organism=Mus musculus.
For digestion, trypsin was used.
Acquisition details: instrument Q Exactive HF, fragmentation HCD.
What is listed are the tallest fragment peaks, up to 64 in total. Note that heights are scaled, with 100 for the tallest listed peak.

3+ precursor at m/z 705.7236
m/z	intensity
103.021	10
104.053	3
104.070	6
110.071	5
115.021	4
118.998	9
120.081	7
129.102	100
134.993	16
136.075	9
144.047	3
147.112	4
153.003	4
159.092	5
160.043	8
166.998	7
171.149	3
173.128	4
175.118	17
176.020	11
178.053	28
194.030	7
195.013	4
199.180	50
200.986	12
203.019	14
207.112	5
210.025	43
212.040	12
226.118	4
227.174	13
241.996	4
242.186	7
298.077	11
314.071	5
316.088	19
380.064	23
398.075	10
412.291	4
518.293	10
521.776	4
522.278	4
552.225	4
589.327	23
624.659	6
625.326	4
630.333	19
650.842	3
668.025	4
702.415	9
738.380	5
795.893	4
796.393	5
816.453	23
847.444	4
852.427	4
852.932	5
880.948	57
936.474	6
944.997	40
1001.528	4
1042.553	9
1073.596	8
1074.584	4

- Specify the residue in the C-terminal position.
  The residue is arginine (R).

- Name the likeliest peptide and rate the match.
  1. LLKGIDRYNPENLATLER (prob. 0.99)

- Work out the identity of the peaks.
  y(1) at 175.118, y(4) at 518.293, y(5) at 589.327, y(6) at 702.415, y(7) at 816.453, y(9) at 1042.553, y(9)^2 at 521.776, y(12)^2 at 738.380, y(13)^2 at 795.893, y(14)^2 at 852.427, y(15)^2 at 880.948, y(16)^2 at 944.997, y(16)^3 at 630.333, y(17)^2 at 1001.528, y(17)^3 at 668.025, b(2) at 227.174, b(4) at 412.291, b(9) at 1073.596, y(16)-NH3^2 at 936.474, a(2) at 199.180, imm Y at 136.075, y(9)^2 13C at 522.278, y(13)^2 13C at 796.393, y(14)^2 13C at 852.932